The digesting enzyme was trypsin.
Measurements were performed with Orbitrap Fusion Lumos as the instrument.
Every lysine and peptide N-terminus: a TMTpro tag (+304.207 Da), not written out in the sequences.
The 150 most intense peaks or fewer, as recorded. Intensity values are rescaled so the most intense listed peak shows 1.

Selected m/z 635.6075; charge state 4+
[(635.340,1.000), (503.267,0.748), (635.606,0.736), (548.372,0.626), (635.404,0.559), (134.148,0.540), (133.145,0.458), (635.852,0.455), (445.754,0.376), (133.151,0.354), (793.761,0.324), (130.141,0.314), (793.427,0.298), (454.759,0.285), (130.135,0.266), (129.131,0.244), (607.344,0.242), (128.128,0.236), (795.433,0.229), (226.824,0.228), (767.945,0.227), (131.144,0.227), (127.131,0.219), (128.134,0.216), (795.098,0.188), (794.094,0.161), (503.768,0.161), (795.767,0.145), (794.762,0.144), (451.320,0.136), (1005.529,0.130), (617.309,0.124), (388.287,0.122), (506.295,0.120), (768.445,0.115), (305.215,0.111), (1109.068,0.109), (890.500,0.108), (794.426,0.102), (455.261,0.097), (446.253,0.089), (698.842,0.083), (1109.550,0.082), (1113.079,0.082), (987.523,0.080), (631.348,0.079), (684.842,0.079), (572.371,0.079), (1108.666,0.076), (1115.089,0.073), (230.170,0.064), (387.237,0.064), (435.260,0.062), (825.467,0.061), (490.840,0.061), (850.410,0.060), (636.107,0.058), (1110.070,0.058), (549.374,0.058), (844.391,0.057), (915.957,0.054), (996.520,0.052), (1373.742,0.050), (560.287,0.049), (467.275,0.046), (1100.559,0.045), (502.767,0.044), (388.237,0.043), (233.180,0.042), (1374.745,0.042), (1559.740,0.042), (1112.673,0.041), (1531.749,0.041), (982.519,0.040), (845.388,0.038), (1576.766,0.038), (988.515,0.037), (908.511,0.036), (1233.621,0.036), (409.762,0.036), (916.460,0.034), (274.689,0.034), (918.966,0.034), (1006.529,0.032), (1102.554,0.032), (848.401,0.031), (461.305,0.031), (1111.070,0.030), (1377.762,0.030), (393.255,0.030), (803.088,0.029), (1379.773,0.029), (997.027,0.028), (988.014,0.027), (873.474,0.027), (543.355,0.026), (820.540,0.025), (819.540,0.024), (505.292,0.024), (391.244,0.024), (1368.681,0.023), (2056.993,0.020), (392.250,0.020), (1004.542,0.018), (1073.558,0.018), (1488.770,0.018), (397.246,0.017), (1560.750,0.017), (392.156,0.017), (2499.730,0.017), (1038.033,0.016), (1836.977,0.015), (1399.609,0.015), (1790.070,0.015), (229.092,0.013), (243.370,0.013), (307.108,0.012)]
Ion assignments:
  451.320 y1 +K
  548.372 y2 +P
  274.689 y2^2
  490.840 y3^2 +K
  572.371 y4^2 +Y
  767.945 y7^2 +NNY
  890.500 b5
  445.754 b5^2
  1005.529 b6 +N(+0.98)
  503.267 b6^2
  560.287 b7^2 +N
  1233.621 b8 +N
  617.309 b8^2
  698.842 b9^2 +Y
  1559.740 b10 +Y
  996.520 b11^2 +K
  543.355 b2-NH3
  873.474 b5-NH3
  987.523 b6-H2O
  1531.749 a10
  631.348 precursor-NH3^4
  635.606 precursor^4
  229.092 NN internal
  392.156 NNY internal
  305.215 intact tag
  127.131 reporter ion
  128.128 reporter ion
  128.134 reporter ion
  129.131 reporter ion
  130.135 reporter ion
  130.141 reporter ion
  131.144 reporter ion
  133.145 reporter ion
  133.151 reporter ion
  134.148 reporter ion
  446.253 b5^2 iso1
  503.768 b6^2 iso1
  549.374 y2 iso1
  635.852 precursor^4 iso1
  636.107 precursor^4 iso2
  768.445 y7^2 iso1
  997.027 b11^2 iso1
  1006.529 b6 iso1
  1560.750 b10 iso1
Proposed peptide: RVTNDN(+0.98)NNYYKPK 0.99
Formula: C94[13C]21H182N24[15N]6O33
Theoretical neutral mass: 2538.4012 Da
Backbone bonds with an ion: 8 of 12
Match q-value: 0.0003
From protein: Tol-Pal system protein TolB (tolB, Q6MRB2)
Residues: 443-455
Neutral mass: 2538.401 Da
Order not shown by the fragments: R1-D5